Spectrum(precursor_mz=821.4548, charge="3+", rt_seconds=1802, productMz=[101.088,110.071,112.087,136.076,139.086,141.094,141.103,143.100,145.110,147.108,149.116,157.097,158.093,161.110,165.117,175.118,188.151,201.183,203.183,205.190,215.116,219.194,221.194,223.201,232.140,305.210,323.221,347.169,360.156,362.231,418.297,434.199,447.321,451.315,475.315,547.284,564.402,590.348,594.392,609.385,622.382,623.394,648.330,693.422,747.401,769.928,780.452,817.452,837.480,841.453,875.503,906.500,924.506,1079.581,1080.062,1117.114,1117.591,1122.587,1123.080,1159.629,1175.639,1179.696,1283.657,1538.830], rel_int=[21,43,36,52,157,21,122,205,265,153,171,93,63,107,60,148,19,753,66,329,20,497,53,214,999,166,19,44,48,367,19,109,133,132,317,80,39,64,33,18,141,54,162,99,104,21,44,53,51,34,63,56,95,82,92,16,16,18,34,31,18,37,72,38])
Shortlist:
1. (+304.21)-GIFASGSPFDK(+304.21)VTLSDGR: 99%
Theoretical neutral mass: 2461.3426 Da
Precursor mass error: -0.0 ppm
Matched intensity: 46%
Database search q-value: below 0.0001
Protein: Malic enzyme (A0A3Q1G3N9)
Observed mass: 2461.343 Da
Order taken from the database: P8-D10
Peaks accounted for:
mz,ion
175.12,y1 +R
232.14,y2 +G
347.17,y3 +D
434.20,y4 +S
547.28,y5 +L
648.33,y6 +T
747.40,y7 +V
1179.70,y8 +K(+304.21)
590.35,y8(2+)
1538.83,y11 +PFD
769.93,y11(2+)
362.23,b1 +(+304.21)-G
475.32,b2 +I
622.38,b3 +F
693.42,b4 +A
780.45,b5 +S
837.48,b6 +G
924.51,b7 +S
1283.66,b10 +PFD
158.09,y1-NH3
215.12,y2-NH3
906.50,b7-H2O
447.32,a2
594.39,a3
360.16,int. PFD
112.09,Imm-R-NH3
305.21,cleaved tag

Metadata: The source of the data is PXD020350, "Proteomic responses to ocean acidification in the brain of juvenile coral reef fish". The sample comes from Acanthochromis polyacanthus. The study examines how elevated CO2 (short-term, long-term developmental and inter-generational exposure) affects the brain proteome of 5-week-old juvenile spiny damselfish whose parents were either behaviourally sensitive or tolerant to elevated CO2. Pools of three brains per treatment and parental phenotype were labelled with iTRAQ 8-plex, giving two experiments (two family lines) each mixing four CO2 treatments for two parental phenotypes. Experimental condition: material: whole brain; time: juvenile, 5 weeks old; extract: protein, tryptic peptides, SCX fractionated; mixed channels: control and elevated CO2 (short-term, long-term, inter-generational) for sensitive and tolerant parental phenotypes. The protein sample was treated with trypsin for digestion. The instrument in this experiment was Q Exactive HF.